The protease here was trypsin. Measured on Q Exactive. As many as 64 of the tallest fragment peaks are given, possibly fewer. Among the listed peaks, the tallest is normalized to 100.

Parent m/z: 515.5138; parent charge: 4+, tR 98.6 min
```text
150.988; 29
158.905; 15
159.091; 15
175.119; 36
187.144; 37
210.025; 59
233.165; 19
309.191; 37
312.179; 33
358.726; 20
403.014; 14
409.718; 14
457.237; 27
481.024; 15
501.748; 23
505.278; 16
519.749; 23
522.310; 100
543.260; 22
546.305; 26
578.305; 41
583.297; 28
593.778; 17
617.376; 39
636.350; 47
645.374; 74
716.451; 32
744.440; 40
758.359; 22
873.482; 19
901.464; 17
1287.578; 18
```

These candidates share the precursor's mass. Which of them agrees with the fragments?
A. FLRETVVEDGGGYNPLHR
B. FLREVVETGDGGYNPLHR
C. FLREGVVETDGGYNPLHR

Answer: B (FLREVVETGDGGYNPLHR).

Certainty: confident, 99%
Interpreted peaks: [(175.119, "y1"), (312.179, "y2"), (522.310, "y4"), (636.350, "y5"), (457.237, "y8 2+"), (543.260, "y10 2+"), (593.778, "y11 2+"), (546.305, "b4"), (645.374, "b5"), (744.440, "b6"), (873.482, "b7"), (505.278, "y4-NH3"), (233.165, "a2"), (617.376, "a5")]